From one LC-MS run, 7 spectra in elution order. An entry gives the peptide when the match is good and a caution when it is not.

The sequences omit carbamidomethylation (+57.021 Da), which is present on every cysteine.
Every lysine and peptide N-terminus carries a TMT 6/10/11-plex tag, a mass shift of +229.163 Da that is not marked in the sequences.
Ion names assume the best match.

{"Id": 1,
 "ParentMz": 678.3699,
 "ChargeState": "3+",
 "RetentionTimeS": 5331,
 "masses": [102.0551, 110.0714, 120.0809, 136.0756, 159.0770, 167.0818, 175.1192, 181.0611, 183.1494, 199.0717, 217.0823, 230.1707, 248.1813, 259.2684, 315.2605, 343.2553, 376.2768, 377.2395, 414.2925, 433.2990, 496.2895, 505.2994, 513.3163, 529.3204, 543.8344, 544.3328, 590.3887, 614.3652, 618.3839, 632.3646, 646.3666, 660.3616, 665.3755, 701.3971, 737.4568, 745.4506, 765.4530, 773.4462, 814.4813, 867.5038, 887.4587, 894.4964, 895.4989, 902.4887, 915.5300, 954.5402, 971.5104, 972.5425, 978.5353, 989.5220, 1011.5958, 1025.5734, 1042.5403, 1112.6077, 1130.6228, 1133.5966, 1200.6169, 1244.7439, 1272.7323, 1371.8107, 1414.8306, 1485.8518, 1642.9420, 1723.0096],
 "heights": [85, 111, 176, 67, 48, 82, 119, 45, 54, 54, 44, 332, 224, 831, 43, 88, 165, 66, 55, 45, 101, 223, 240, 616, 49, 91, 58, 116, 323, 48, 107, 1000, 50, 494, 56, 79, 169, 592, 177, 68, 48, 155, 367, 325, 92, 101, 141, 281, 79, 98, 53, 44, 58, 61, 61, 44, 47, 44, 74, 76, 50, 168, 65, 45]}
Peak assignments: y1 +R (175.1192) | y4 +PLQ (513.3163) | y5 +T (614.3652) | y6 +S (701.3971) | y7 +L (814.4813) | y8 +T (915.5300) | y9 +G (972.5425) | y11 +SA (1130.6228) | b1 +I (343.2553) | b2 +A (414.2925) | b3 +D (529.3204) | b4 +M (660.3616) | b5 +L (773.4462) | b6 +E (902.4887) | b7 +S (989.5220) | y4-NH3 (496.2895) | y9-H2O (954.5402) | y10-H2O (1025.5734) | y11-H2O (1112.6077) | b7-H2O (971.5104) | b8-H2O (1042.5403) | b10-H2O (1200.6169) | a1 (315.2605) | a4 (632.3646) | a5 (745.4506) | int(SA) (159.0770) | int(ES-H2O) (199.0717) | int(ES) (217.0823) | E immonium (102.0551) | intact tag (230.1707)
Suggested sequence: IADMLESAGTLSTPLQR picked at isotope +1 (confidence 99%)
Chemical formula: C84[13C]4H151N22[15N]O29S; Explained intensity: 57%; Cleavages seen: 14 of 16; Stretches of unproven order: P14-Q16

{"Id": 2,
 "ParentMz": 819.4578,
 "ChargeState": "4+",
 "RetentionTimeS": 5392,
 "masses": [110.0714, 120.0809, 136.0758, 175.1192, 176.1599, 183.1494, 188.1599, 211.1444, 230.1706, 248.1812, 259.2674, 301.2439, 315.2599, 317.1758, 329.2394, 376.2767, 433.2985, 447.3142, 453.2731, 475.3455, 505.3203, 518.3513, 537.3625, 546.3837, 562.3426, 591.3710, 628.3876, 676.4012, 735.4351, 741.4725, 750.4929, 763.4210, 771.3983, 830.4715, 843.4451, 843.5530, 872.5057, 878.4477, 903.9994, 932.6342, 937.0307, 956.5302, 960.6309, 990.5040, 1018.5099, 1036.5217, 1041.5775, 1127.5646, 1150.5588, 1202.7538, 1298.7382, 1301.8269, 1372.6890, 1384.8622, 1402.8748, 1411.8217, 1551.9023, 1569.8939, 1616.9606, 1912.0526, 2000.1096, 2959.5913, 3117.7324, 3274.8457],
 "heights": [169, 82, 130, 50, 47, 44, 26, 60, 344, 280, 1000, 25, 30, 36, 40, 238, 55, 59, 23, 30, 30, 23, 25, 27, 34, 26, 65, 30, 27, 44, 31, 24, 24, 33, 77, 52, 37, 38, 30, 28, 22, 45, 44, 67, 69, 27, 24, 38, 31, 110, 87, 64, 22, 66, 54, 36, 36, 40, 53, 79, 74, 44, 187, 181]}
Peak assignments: y1 +R (175.1192) | y7 (830.4715) | y8 +C (990.5040) | y9 +H (1127.5646) | y18++ (1036.5217) | b2 +KY (750.4929) | b4 +PL (960.6309) | b5++ +I (537.3625) | b6 +E (1202.7538) | b7 +V (1301.8269) | b8 +T (1402.8748) | b10 +VD (1616.9606) | b8-H2O (1384.8622) | a4 (932.6342) | int(PLIE) (453.2731) | H immonium (110.0714) | F immonium (120.0809) | Y immonium (136.0758) | intact tag (230.1706)
Suggested sequence: KYPLIEVTVDQASPFHCLNEVSIR picked at isotope +1 (confidence 90%)
Chemical formula: C142[13C]8H239N35[15N]2O42S; Explained intensity: 29%; Cleavages seen: 11 of 23; Stretches of unproven order: K1-Y2, P3-L4, V9-D10, Q11-F15, L18-I23

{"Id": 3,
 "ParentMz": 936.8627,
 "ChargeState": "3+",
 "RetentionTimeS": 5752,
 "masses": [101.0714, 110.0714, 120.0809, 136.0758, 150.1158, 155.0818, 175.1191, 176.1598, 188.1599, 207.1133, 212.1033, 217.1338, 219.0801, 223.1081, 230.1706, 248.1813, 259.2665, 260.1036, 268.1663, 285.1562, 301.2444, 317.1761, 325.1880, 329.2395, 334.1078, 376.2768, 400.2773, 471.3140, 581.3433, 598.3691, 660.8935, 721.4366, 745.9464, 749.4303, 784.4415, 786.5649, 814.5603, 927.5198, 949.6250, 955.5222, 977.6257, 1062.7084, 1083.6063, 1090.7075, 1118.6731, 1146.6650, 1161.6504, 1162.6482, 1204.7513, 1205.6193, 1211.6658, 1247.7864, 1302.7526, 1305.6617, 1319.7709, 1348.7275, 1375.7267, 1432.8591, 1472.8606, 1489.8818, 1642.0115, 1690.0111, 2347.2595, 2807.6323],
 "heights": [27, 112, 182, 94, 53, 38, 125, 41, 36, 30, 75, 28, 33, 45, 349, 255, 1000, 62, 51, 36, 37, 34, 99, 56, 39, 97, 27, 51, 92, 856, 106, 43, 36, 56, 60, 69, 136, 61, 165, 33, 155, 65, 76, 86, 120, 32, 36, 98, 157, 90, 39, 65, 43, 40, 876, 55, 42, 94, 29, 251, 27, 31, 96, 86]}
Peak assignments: y1 +R (175.1191) | y5 (598.3691) | y8 +EID (955.5222) | y10 +SY (1205.6193) | y12 +GI (1375.7267) | b1 +V (329.2395) | b3 +KQ (814.5603) | b4 +Y (977.6257) | b5 +L (1090.7075) | b6 +N (1204.7513) | b7 +D (1319.7709) | b8 +L (1432.8591) | b9 +G (1489.8818) | b11 +IS (1690.0111) | y5-NH3 (581.3433) | b7-NH3 (1302.7526) | b9-NH3 (1472.8606) | a1 (301.2444) | a3 (786.5649) | a4 (949.6250) | a5 (1062.7084) | int(PN) (212.1033) | int(PNL) (325.1880) | Q immonium (101.0714) | Y immonium (136.0758) | intact tag (230.1706)
Suggested sequence: VKQYLNDLGISYEIDPNLVR picked at isotope +1 (confidence 99%)
Chemical formula: C122[13C]8H209N29[15N]2O37; Explained intensity: 55%; Cleavages seen: 13 of 19; Stretches of unproven order: K2-Q3, E13-D15, P16-V19

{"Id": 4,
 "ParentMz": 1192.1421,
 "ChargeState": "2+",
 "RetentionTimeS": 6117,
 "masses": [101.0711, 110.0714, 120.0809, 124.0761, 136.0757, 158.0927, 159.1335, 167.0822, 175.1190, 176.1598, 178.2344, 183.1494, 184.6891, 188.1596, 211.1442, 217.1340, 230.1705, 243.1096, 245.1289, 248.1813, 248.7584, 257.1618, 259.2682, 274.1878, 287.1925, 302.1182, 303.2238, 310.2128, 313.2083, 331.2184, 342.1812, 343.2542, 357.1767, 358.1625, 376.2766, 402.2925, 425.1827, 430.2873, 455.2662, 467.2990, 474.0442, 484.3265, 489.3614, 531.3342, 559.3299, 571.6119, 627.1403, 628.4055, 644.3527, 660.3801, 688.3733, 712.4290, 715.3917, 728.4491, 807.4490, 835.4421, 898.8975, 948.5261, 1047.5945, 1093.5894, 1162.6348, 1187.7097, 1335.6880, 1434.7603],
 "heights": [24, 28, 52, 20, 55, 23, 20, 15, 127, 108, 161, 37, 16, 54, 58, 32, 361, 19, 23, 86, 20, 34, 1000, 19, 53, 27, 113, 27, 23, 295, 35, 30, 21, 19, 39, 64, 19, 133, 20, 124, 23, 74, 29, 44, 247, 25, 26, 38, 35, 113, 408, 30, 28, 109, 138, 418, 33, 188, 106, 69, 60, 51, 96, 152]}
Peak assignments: y1 +R (175.1190) | y2 +V (274.1878) | y4 +PL (484.3265) | y6 +PF (728.4491) | b1 +T (331.2184) | b2 +V (430.2873) | b3 +E (559.3299) | b4 +E (688.3733) | b5 +F (835.4421) | b6 +I (948.5261) | b7 +V (1047.5945) | y1-NH3 (158.0927) | y2-NH3 (257.1618) | y4-NH3 (467.2990) | a1 (303.2238) | a2 (402.2925) | a3 (531.3342) | a4 (660.3801) | a5 (807.4490) | int(PL-CO) (183.1494) | int(PL) (211.1442) | int(PF-CO) (217.1340) | int(PF) (245.1289) | int(PLV) (310.2128) | int(PFP) (342.1812) | int(VEE) (358.1625) | int(PFPL) (455.2662) | Q immonium (101.0711) | F immonium (120.0809) | Y immonium (136.0757) | intact tag (230.1705)
Suggested sequence: TVEEFIVN(deam)QSYNPFPLVR picked at isotope +1 (confidence 70%) or TVEEFIVNQSYNPFPLVR picked at isotope +2 (confidence 10%)
Either deamidation, or the instrument picked a heavier isotope.

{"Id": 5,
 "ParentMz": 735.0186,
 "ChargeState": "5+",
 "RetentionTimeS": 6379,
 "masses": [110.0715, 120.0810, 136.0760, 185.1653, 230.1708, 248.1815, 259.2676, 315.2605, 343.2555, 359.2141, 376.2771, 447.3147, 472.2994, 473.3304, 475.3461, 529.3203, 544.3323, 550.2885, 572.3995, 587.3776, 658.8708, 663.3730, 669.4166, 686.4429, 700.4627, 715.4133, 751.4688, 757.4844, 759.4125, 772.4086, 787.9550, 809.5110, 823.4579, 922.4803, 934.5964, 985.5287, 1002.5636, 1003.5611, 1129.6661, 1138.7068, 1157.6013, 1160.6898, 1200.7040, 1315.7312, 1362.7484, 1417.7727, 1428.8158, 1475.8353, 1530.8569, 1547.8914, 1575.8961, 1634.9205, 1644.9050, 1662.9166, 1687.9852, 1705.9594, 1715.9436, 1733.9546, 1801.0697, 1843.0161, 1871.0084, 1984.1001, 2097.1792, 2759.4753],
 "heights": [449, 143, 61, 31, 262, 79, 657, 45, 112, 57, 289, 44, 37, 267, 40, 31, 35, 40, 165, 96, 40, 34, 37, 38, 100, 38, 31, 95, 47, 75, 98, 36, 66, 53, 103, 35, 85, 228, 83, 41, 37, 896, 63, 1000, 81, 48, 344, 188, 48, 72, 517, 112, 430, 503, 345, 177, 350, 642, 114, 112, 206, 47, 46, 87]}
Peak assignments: y1 +K (376.2771) | y2 +V (475.3461) | y3 +P (572.3995) | y4 +N (686.4429) | y8 (1138.7068) | y10 +SD(na) (1362.7484) | y11 +L (1475.8353) | y12++ +V (787.9550) | y13 +L (1687.9852) | y14 +L (1801.0697) | b1 +E (359.2141) | b2 +L (472.2994) | b3 +G (529.3203) | b5 +QD (772.4086) | b6 +K (1129.6661) | b7 +A (1200.7040) | b8 +D (1315.7312) | b9 +I (1428.8158) | b10 +F (1575.8961) | b11 +S (1662.9166) | b12 +A (1733.9546) | b13 +H (1871.0084) | b14 +L (1984.1001) | b15 +L (2097.1792) | b21 (2759.4753) | y4-NH3 (669.4166) | b11-H2O (1644.9050) | b12-H2O (1715.9436) | a10 (1547.8914) | a11 (1634.9205) | a12 (1705.9594) | a13 (1843.0161) | int(DKA) (544.3323) | H immonium (110.0715) | F immonium (120.0810) | intact tag (230.1708)
Suggested sequence: ELGQDKADIFSAHLLVLSDPELLNPVK and a sodium ion in place of a proton (+21.982 Da), position not fixed by the fragments (confidence 90%)

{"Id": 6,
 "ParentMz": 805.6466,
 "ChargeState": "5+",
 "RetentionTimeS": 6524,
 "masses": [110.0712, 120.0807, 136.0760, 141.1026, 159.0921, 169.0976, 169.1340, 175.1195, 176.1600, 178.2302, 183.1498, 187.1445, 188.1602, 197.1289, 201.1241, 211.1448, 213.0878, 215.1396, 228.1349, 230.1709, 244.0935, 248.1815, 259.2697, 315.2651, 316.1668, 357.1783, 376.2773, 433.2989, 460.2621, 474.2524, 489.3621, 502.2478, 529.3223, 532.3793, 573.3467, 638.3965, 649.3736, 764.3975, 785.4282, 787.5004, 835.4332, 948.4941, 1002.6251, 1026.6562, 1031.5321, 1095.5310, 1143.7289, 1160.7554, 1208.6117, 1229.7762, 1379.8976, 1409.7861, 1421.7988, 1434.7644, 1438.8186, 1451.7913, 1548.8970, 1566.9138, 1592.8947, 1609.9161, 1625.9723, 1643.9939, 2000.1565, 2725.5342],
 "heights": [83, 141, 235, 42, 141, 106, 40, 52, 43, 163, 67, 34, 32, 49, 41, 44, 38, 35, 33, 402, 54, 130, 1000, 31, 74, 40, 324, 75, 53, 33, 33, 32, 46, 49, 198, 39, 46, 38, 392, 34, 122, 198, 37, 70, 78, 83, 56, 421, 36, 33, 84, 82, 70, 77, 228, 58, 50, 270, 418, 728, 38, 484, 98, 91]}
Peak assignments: y1 +K (376.2773) | y2 +R (532.3793) | y6 (1160.7554) | y7++ +N(deam) (638.3965) | y11 (1643.9939) | y14 +NEL (2000.1565) | b2 +ET (460.2621) | b3 +L (573.3467) | b5 +PD (785.4282) | b6 +Y (948.4941) | b7 +M(ox) (1095.5310) | b8 +I (1208.6117) | y6-NH3 (1143.7289) | y11-H2O (1625.9723) | b7-CH4SO (1031.5321) | int(AN(deam)G) (244.0935) | int(PAF) (316.1668) | int(LNE) (357.1783) | int(PAFW) (502.2478) | F immonium (120.0807) | Y immonium (136.0760) | W immonium (159.0921) | intact tag (230.1709)
Suggested sequence: ETLPDYM(ox)IPAFWVTLNELPVTAN(deam)GKVDRK picked at isotope +2 (confidence 90%)
Chemical formula: C176[13C]12H296N39[15N]3O52S; Explained intensity: 43%; Cleavages seen: 12 of 28; Stretches of unproven order: E1-T2, P4-D5, P9-L15, N16-L18, P19-A22, G24-D27

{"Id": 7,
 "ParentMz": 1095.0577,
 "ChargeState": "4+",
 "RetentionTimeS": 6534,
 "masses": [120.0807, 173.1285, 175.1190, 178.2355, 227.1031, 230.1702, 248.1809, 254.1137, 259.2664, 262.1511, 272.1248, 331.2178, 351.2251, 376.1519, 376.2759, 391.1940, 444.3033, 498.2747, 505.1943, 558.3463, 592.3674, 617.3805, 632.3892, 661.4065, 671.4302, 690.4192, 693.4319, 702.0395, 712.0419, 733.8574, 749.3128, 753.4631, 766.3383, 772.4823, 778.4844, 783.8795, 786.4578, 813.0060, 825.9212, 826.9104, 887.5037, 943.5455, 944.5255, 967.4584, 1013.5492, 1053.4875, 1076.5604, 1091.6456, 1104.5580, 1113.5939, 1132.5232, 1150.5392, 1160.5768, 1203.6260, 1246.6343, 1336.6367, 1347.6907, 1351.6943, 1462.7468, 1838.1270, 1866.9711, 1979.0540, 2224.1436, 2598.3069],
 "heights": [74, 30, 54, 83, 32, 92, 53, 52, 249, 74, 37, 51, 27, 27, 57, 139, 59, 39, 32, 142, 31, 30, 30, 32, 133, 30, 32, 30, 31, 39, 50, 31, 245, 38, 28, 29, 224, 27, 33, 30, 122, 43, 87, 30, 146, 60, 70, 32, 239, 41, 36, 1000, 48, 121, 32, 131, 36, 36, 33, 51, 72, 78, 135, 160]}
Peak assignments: y1 +R (175.1190) | y2 +S (262.1511) | y3 +E (391.1940) | y6 +PYD (766.3383) | y9 +SSL (1053.4875) | y10 +P (1150.5392) | y12 +SV (1336.6367) | b1 +T (331.2178) | b2 +I (444.3033) | b3 +N (558.3463) | b4 +I (671.4302) | b5 +D (786.4578) | b6 +T (887.5037) | b7 +G (944.5255) | b8 +C (1104.5580) | b9 +V (1203.6260) | b18 (2224.1436) | y6-NH3 (749.3128) | y10-H2O (1132.5232) | a8 (1076.5604) | int(PE) (227.1031) | int(PSS-H2O) (254.1137) | int(PSS) (272.1248) | int(PYD) (376.1519) | int(PYDE) (505.1943) | F immonium (120.0807) | intact tag (230.1702)
Suggested sequence: TINIDTGCVFGNQLTGFRFPEIETVSVPSSLPYDESR picked at isotope +2 (confidence 85%)
Chemical formula: C191[13C]4H301N48[15N]O63S; Explained intensity: 65%; Cleavages seen: 17 of 36; Stretches of unproven order: F10-R18, F19-V25, S26-V27, S29-L31, P32-D34

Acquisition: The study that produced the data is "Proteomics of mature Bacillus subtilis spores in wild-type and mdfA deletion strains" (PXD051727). Sample organism: Bacillus subtilis PY79. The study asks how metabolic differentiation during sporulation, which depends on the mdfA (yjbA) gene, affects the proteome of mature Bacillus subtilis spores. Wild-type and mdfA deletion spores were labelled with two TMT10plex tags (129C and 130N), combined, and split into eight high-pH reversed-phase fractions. Sample details: strain: PY79; material: mature spores; extract: high pH reversed-phase peptide fraction; fraction: 6. Proteins were digested with trypsin. The instrument was Orbitrap Fusion.